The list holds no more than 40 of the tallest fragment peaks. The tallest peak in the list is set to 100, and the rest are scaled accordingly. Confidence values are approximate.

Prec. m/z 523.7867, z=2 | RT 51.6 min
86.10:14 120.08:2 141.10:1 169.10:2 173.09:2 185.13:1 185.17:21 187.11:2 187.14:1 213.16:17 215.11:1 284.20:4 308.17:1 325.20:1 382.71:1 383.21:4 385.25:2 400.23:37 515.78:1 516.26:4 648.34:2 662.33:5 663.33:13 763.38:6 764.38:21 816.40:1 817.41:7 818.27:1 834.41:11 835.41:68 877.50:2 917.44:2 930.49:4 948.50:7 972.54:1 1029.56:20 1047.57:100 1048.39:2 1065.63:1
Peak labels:
86.10,imm L/I
120.08,imm F
185.17,a2
213.16,b2
215.11,y2-NH3
284.20,b3
325.20,internal PAR
383.21,y4-NH3
385.25,b4
400.23,y4
662.33,y6
763.38,y7
816.40,y8-H2O
834.41,y8
Top candidate: VLATFDPARG, 90%
PTMs: none | Elemental formula: C47H75N13O14 | Monoisotopic mass: 1045.5556 Da | Error: +3.1 ppm | Backbone bonds with an ion: 4 of 9 | From protein: Stanniocalcin-2 (STC2, O76061) | Measured neutral mass: 1045.559 Da | Order not fixed by the main ion series: V1-L2, F5-D6, P7-G10

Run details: This sample is of Homo sapiens origin. HLA-I complexes from SK-N-MC/HLA-A*02:01 cells were immunoprecipitated (bb7.2 then w6/32) and acid-eluted. Peptides were fractionated on monolithic C18 RP-HPLC into pools, then analysed label-free on an Orbitrap Fusion. Conditions of this sample: run type: fraction series; strain: SK-N-MC expressing HLA-A*02:01; material: cells; health: Ewing sarcoma; treatment: untreated; extract: HLA class I peptides (bb7.2 immunoprecipitation); fraction: 7. Digestion: none; peptides measured without protease treatment. Acquisition was done on Orbitrap Fusion.